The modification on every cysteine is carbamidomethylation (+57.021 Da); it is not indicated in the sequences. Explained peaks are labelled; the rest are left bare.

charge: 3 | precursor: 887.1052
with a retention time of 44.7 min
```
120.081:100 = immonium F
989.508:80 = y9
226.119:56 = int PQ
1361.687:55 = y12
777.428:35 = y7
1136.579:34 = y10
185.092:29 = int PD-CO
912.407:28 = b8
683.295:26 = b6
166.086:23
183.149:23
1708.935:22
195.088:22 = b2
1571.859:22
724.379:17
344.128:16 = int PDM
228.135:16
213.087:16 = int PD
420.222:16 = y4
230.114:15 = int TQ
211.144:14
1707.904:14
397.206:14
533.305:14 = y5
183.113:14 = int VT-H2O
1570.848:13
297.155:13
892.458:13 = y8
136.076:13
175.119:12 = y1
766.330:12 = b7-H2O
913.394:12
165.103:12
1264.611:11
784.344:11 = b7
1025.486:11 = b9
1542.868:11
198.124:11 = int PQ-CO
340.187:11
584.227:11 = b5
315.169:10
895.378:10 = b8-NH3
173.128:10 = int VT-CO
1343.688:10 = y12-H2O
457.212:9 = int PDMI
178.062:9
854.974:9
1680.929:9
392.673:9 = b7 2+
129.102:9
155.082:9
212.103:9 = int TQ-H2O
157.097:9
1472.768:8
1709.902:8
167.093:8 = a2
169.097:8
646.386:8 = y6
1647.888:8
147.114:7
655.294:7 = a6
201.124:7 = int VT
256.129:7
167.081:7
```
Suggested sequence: GHNGW[Dioxidation]VTQIATTPQFPDMILSASR
P(correct): 85%
Other contenders: another sequence or form (15%)
Modifications: dioxidation on W5 | Molecular formula: C116H179N33O37S | Calculated mass: 2658.2860 Da | Precursor error: +2.9 ppm | Explained intensity: 66% | Bonds covered: 15 of 23 | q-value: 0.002 | Residues the ladder does not order: G1-H2, N3-W5, A10-T12, P13-Q14, S21-S23

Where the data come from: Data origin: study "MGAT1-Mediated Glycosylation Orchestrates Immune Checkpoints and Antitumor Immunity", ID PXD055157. The sample is from Homo sapiens. Proteins were subjected to digestion with trypsin. Tandem mass spectra were obtained on Q Exactive Plus by means of HCD fragmentation.